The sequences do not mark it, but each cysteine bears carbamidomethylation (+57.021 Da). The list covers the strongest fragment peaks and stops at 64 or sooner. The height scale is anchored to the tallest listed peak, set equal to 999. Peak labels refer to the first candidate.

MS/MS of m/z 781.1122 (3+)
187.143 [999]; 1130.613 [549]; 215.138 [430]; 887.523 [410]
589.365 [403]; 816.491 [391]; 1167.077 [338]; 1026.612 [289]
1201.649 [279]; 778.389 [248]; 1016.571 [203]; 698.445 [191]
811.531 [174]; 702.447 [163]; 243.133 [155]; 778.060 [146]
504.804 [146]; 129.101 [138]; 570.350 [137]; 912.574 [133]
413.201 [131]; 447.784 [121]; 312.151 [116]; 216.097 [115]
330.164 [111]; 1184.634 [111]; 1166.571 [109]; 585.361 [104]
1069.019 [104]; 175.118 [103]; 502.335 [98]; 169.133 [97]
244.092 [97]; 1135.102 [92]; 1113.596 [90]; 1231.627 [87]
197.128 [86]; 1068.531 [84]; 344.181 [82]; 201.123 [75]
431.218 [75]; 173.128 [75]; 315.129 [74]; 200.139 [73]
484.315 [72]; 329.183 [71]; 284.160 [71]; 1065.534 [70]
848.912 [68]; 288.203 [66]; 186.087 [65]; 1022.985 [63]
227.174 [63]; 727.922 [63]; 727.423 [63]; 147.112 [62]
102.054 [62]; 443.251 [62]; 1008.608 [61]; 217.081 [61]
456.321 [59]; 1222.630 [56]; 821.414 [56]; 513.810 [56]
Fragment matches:
  187.143 a2
  1130.613 y10
  215.138 b2
  887.523 y8
  589.365 y5
  816.491 y7
  1026.612 b9
  1201.649 y11
  1016.571 y9
  698.445 b6
  811.531 b7
  702.447 y6
  243.133 internal LE
  504.804 b9-H2O^2
  570.350 b10^2
  912.574 b8
  447.784 b8-H2O^2
  216.097 internal TN
  1184.634 y11-NH3
  585.361 b5
  175.118 y1
  502.335 y4
  244.092 internal NE
  1113.596 y10-NH3
  197.128 b2-H2O
  201.123 internal IS
  173.128 internal IS-CO
  315.129 internal ANE
  484.315 y4-H2O
  329.183 internal LTN
  288.203 y2
  186.087 internal AN
  227.174 internal IL
  727.922 b13^2 iso1
  727.423 b13^2
  102.054 imm E
  1008.608 b9-H2O
  456.321 b4
  513.810 b9^2
Match: TLKLEILTNLANEANISTLLR via the M+1 peak - probable, 90%
Modified residues: none
Elemental formula: C103H182N28O33
Calculated monoisotopic mass: 2339.3424 Da
Matched intensity: 73%
Bond coverage: 17 of 20
Neutral mass: 2340.315 Da (M+1 peak)

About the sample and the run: Taxon: Homo sapiens. Proteolysis: trypsin. Fragmentation was carried out by HCD.